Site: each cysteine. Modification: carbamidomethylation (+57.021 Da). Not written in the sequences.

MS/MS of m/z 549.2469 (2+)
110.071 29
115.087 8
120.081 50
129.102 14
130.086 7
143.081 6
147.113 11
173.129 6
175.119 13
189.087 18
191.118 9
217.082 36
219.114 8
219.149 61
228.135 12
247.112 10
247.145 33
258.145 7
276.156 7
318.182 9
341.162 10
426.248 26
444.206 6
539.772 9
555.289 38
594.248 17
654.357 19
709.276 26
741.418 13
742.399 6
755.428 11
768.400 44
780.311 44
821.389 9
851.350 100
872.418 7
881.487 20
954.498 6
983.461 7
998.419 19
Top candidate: VFAADCVCR, probability 99%
Mods: only the fixed ones
Elemental formula: C45H72N14O14S2
Calculated monoisotopic mass: 1096.4794 Da
Error: -0.1 ppm
Explained intensity: 51%
From protein: HEAT repeat-containing protein 5A (Heatr5a, Q5PRF0)
Residues: 1222-1230
Organism: Mus musculus
Peaks accounted for:
110.071 29 none
115.087 8 internal AA-CO
120.081 50 Imm-F
129.102 14 none
130.086 7 none
143.081 6 internal AA
147.113 11 none
173.129 6 none
175.119 13 y1
189.087 18 none
191.118 9 internal FA-CO
217.082 36 none
219.114 8 internal FA
219.149 61 a2
228.135 12 none
247.112 10 none
247.145 33 b2
258.145 7 none
276.156 7 none
318.182 9 b3
341.162 10 none
426.248 26 none
444.206 6 none
539.772 9 none
555.289 38 none
594.248 17 y4
654.357 19 none
709.276 26 y5
741.418 13 none
742.399 6 none
755.428 11 none
768.400 44 none
780.311 44 y6
821.389 9 none
851.350 100 y7
872.418 7 none
881.487 20 none
954.498 6 none
983.461 7 none
998.419 19 y8
Probable co-eluting peptide: SEINVEGPPR (2+), giving b2 217.08, y4 426.25, b4 444.21, y5 555.29, y6 654.36, y7 768.40, y8 881.49

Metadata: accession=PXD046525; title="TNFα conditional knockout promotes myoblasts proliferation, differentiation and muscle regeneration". The biological material was derived from Mus musculus. Sample details: material: primary myoblasts; genotype: floxed control (Tnf flox); time: 2 days differentiation; extract: cytoplasmic protein fraction. Protein digestion was performed with trypsin. MS/MS on Orbitrap Exploris 480, fragmentation by HCD.